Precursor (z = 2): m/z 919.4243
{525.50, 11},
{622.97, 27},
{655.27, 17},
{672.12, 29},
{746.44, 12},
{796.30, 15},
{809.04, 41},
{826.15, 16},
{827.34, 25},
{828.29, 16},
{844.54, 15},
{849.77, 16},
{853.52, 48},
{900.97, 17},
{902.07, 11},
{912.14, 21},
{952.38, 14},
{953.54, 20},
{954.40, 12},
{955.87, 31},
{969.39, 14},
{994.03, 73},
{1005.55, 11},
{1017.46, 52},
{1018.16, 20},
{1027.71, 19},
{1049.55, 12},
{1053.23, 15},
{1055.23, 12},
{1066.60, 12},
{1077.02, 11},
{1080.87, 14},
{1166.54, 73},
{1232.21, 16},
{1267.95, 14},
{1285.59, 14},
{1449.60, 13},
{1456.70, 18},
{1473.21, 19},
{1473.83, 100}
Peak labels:
- 1473.83: y14
- 1166.54: y11
- 672.12: b6
- 1456.70: y14-NH3
- 655.27: b6-NH3
- 952.38: b9-NH3
- 969.39: b9
- 1449.60: b13
Candidate sequences:
* SYNPPLPSIFM[Oxidation]DAAANN, 90%
PTMs: oxidation on M11; Chemical formula: C81H120N20O27S; Calculated mass: 1836.8353 Da; Precursor mass error: -0.7 ppm; Matched intensity: 29%; Cleavages seen: 4 of 16; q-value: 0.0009; Precursor neutral mass: 1836.834 Da; Stretches of unproven order: S1-N3, P4-L6, P7-I9, F10-A13, A14-N17

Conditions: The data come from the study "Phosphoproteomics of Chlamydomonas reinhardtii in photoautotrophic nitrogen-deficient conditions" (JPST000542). Sample conditions: organism: Chlamydomonas reinhardtii; material: cells; genotype: wild type; medium: photoautotrophic, nitrogen-deficient, air with 5% CO2. Digestion: trypsin. The spectra were recorded on LTQ Orbitrap. The fragment scans are low resolution (about ±0.5 m/z).